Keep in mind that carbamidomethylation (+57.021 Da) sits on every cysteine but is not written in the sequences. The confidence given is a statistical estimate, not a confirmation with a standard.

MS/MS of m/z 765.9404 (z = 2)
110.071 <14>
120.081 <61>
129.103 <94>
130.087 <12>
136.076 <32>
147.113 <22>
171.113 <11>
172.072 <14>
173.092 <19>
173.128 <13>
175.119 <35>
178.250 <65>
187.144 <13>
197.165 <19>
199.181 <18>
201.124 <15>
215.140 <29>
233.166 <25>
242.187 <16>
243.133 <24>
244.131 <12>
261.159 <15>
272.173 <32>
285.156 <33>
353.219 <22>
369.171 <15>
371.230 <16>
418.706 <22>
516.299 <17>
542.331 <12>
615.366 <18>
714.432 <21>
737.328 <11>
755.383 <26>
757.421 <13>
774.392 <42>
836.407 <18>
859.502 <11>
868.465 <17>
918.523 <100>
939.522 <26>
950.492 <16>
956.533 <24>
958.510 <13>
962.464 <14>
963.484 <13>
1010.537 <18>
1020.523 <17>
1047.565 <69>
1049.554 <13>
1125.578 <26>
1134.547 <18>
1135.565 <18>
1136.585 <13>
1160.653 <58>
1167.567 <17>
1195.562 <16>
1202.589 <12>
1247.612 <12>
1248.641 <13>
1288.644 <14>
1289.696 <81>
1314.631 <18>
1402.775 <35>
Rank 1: KLELEGFVVMIPR
ID confidence: 0.99
Modified residues: none
Calculated monoisotopic mass: 1529.8640 Da
Precursor error: +1.5 ppm
Matched intensity: 37%
Backbone bonds with an ion: 10 of 12
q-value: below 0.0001
Order not shown by the fragments: G6-F7, M10-I11
Matched peaks:
imm(F): 120.081
y1: 175.119
b2: 242.187
y2: 272.173
b3-H2O: 353.219
b3: 371.230
y4: 516.299
y5: 615.366
y6: 714.432
p-NH3++: 757.421
y8: 918.523
y9: 1047.565
y10: 1160.653
y11: 1289.696
y12: 1402.775

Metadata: Source organism: Moorella thermoacetica ATCC 39073. Sample conditions: strain: ATCC 39073. Enzyme: trypsin. Fragmentation was carried out by HCD, with Orbitrap Fusion Lumos as the instrument.